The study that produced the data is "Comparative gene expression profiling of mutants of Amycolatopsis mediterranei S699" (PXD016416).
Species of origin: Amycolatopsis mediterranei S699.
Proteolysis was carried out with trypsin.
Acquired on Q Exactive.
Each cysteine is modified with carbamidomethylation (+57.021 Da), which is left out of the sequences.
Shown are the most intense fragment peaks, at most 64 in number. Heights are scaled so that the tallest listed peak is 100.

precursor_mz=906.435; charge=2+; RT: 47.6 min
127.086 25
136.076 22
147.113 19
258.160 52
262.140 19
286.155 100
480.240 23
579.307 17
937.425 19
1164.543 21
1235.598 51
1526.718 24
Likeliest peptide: VWYQANLDQDVAFDK
P(correct): 99%
Lower-ranked matches: none in contention
Modified residues: none; Formula: C83H118N20O26; Theoretical neutral mass: 1810.8526 Da; Share of listed intensity explained: 94%; Bonds covered: 8 of 14; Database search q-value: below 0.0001; Source protein: Peptidase (RAM_31010, A0A9R0P1Y4); Residues: 239-253; Species: Amycolatopsis mediterranei; Residues whose order the peaks leave open: V1-W2, Y3-Q4, N6-L7, D8-D10, A12-F13
Labelled peaks:
127.086 25 ?
136.076 22 imm Y
147.113 19 y1
258.160 52 a2
262.140 19 y2
286.155 100 b2
480.240 23 y4
579.307 17 y5
937.425 19 y8
1164.543 21 y10
1235.598 51 y11
1526.718 24 y13